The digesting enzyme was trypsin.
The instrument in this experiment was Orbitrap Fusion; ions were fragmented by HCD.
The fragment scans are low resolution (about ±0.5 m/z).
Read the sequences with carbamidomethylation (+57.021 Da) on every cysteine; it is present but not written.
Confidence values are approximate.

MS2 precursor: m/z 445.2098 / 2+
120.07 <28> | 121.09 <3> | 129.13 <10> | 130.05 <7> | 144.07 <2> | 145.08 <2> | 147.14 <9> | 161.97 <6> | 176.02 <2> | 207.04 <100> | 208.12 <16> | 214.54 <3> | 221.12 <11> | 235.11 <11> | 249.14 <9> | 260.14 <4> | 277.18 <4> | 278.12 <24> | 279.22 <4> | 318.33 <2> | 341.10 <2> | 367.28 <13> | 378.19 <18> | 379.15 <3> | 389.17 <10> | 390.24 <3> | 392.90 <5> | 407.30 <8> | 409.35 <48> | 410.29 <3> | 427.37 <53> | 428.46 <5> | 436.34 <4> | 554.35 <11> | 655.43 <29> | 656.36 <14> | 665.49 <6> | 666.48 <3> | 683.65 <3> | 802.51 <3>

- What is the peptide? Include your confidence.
  1) SFTFEMK 99%

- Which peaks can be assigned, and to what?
  147.14,y1
278.12,y2
407.30,y3
554.35,y4
655.43,y5
802.51,y6
235.11,b2
129.13,y1-H2O
260.14,y2-H2O
389.17,y3-H2O
318.33,b3-H2O
207.04,a2
436.34,parent-H2O(2+)
120.07,Imm-F
656.36,y5 isotope

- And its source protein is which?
  Large ribosomal subunit protein uL11 (rplK, A9W8M0), residues 66 to 72.